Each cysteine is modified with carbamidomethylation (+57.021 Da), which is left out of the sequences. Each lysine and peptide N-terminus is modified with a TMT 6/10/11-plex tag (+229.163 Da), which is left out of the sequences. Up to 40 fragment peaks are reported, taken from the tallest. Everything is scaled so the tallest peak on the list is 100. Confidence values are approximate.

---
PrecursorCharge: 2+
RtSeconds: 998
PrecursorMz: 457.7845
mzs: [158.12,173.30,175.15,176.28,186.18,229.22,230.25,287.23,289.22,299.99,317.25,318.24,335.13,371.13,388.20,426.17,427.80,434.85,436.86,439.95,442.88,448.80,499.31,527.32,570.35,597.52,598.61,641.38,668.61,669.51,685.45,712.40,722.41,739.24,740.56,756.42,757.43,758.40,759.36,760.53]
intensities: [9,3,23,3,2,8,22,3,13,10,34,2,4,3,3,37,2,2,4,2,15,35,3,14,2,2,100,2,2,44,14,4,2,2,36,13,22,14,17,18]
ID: SPIAAAR - 90%; alternatively SPLAAAR - 5%
Monoisotopic mass: 913.5548 Da | Explained intensity: 61% | Bonds covered: 4 of 6 | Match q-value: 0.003 | Precursor neutral mass: 913.554 Da | Residues whose order the peaks leave open: P2-I3
Explained peaks, taking the likeliest candidate: 598.61 y6 or b4 | 669.51 b5 | 740.56 b6 | 448.80 precursor-H2O²⁺ | 317.25 y3 or b1 | 175.15 y1 | 527.32 b3 | 289.22 a1 | 299.99 y6²⁺ | 158.12 y1-NH3 | 229.22 y2-NH3 | 499.31 a3 | 388.20 y4 | 570.35 a4

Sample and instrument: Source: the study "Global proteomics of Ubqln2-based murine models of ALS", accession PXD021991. Species listed for the study: Homo sapiens and Mus musculus. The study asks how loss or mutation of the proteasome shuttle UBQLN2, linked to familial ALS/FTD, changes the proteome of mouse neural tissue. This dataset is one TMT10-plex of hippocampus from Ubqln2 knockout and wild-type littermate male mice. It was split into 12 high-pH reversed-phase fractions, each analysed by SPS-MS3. Experimental condition: material: hippocampus; tmt channels: Ubqln2 knockout and wild type littermates mixed; method: TMT10-plex SPS-MS3, Orbitrap Fusion; fraction: 4. The digestion used trypsin. Dissociation method: CID. Fragments were measured at unit resolution, so match them within 0.5 m/z.